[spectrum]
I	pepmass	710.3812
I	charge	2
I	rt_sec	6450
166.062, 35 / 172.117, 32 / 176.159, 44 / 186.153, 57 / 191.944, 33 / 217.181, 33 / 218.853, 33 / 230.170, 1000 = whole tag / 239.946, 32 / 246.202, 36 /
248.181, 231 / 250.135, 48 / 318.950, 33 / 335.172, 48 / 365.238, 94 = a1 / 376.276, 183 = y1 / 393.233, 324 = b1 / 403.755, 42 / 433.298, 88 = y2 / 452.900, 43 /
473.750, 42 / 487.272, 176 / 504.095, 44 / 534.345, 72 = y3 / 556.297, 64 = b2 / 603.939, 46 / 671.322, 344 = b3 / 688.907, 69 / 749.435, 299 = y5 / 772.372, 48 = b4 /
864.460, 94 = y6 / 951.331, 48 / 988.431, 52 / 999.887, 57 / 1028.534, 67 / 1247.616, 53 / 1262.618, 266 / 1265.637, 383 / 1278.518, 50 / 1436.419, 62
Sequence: (tmt)-YYDTNTGK(tmt) (confidence 99%)
Mods: a TMT 6/10/11-plex tag on the N-terminus and a TMT 6/10/11-plex tag on K8
Precursor error: +2.2 ppm
Explained intensity: 54%
Cleavages seen: 7 of 7
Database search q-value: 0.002
From protein: Olfactomedin-4 (OLFM4, Q6UX06)
Protein's organism: Homo sapiens
Measured neutral mass: 1418.748 Da
Order not shown by the fragments: none

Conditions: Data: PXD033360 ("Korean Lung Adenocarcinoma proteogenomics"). In terms of species, the sample is from Homo sapiens. Sample conditions: material: lung tissue; clinical group: never-smoker lung adenocarcinoma without EGFR or ALK alteration; extract: tryptic peptides, high-pH reversed-phase fraction, global proteome; fraction: 17. Protein digestion was performed with trypsin. Data were collected with HCD fragmentation on Q Exactive.